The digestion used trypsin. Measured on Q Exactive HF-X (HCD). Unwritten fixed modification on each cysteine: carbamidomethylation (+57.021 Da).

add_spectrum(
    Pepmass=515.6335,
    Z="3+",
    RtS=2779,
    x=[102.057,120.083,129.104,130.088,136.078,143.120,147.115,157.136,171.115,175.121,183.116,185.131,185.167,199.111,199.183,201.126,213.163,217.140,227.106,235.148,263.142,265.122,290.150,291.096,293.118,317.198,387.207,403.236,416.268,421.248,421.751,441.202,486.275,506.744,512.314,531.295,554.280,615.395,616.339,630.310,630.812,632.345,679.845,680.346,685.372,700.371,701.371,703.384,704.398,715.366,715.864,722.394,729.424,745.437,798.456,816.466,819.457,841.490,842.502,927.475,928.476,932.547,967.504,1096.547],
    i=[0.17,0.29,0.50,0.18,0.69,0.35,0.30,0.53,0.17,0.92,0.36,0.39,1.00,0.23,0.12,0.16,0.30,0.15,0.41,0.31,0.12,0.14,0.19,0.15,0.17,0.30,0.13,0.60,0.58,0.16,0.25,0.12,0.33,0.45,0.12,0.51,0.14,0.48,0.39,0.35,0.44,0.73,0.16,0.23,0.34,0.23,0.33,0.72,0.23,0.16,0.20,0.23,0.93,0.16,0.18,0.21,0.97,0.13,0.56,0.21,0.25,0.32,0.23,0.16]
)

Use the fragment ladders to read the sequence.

The 3+ precursor at m/z 515.6335 corresponds to a neutral mass of 1543.879 Da.

Reading the y ions from the C-terminus, with water plus a proton (19.018) as the start:
y1 175.121: +156.103 = R
y3 317.198: +142.077 = maybe A + A
y4 416.268: +99.070 = V
y5 531.295: +115.027 = D
y6 632.345: +101.050 = T
y7 703.384: +71.039 = A
y8 816.466: +113.082 = L/I
Step from the final y ion to the whole peptide (MH+): 728.42 = an unresolved gap

b series, reading in from the N-terminus, initial value a proton (1.007):
b? 616.339: +615.332 = an unresolved gap
b? 729.424: +113.085 = L/I
b? 842.502: +113.078 = L/I

Combined: {615.332}LLATDV{142.077}R. These steps give only the mass of each gap. Any L could be I.

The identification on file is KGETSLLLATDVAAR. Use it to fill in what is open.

Gap 615.332 -> KGETSL (615.323)
Gap 142.077 -> AA (142.074)
Peptide mass: 1543.857 Da (calculated).

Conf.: 0.99
Peak identities:
- Imm-E, 102.057
- y1, 175.121
- y3, 317.198
- y4, 416.268
- y5, 531.295
- b6, 616.339
- y6, 632.345
- y7-H2O, 685.372
- y7, 703.384
- b7, 729.424
- y8-H2O, 798.456
- y8, 816.466
- b8, 842.502
Probable co-eluting peptide: SKGNVVDPEVLIDR/3 at m/z 514.29, with y2 290.150, b4 387.207, y3 403.236, b5 486.275, y5 615.395, b7 700.371, y7 841.490